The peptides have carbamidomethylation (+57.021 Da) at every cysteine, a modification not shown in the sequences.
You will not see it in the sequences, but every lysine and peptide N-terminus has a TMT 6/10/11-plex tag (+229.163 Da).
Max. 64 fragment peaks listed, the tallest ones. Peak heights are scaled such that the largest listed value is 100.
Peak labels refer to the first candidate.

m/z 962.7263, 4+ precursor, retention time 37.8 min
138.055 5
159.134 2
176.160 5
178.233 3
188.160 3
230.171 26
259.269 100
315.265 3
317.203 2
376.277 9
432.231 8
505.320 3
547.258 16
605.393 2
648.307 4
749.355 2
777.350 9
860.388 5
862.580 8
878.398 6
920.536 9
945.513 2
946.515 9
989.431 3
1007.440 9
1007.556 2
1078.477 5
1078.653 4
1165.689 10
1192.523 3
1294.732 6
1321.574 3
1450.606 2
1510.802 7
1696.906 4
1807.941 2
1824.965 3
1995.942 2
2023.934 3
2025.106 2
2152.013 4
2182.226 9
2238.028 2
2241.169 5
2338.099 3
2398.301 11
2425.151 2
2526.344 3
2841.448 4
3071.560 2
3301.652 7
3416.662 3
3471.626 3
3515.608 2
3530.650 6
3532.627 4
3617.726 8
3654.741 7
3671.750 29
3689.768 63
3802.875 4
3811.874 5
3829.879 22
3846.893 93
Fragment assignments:
y1+ 376.28
y2+ 505.32
y3+ 862.58
y5+ 1078.65
y6+ 1165.69
y7+ 1294.73
y9+ 1510.80
y11+ 1696.91
y12+ 1824.97
y13+ 2182.23
y15+ 2398.30
y19+ 2841.45
y21+ 3071.56
y23+ 3301.65
y24+ 3416.66
b1+ 317.20
b2+ 432.23
b3+ 547.26
b4+ 648.31
b5+ 777.35
b6+ 878.40
b7+ 1007.44
b8+ 1078.48
b9+ 1192.52
b10+ 1321.57
b11+ 1450.61
b14+ 2023.93
b15+ 2152.01
b17+ 2338.10
b18+ 2425.15
y12-NH3+ 1807.94
b6-H2O+ 860.39
b7-H2O+ 989.43
a5+ 749.36
a14+ 1995.94
whole tag 230.17
Peptide candidates: {"SDDTETEANEESEKQSVSEESSEKEK": "confident"}
Elemental formula: C146[13C]16H263N35[15N]4O67
Theoretical neutral mass: 3846.8790 Da
Mass error: -0.7 ppm
Source protein: Uncharacterized protein YqfQ (yqfQ, P54474)
Taxon: Bacillus subtilis
Neutral mass: 3846.876 Da
Order taken from the database: S12-E13, S16-V17, S22-E23

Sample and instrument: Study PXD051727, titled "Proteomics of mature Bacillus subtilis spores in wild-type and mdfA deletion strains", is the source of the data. The sample originates from Bacillus subtilis PY79. Recorded for this sample: strain: PY79; material: mature spores; extract: high pH reversed-phase peptide fraction; fraction: 1. Protein digestion was performed with trypsin. The mass spectrometer used for acquisition was Orbitrap Fusion.